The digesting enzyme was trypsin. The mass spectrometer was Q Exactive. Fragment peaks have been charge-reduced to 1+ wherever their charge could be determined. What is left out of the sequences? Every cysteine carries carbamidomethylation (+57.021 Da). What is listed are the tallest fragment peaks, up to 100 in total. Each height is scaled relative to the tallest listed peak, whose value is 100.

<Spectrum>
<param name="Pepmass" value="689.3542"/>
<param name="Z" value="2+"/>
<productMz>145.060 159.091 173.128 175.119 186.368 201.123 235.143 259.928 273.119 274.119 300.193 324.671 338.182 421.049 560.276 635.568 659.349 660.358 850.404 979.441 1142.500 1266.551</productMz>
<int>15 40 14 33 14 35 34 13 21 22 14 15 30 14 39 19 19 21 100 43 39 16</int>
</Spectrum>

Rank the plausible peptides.
SLVVEPASQEYR - 0.99

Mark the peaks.
850.40 -> y7, 979.44 -> y8, 201.12 -> b2, 175.12 -> y1, 338.18 -> y2, 300.19 -> b3, 173.13 -> a2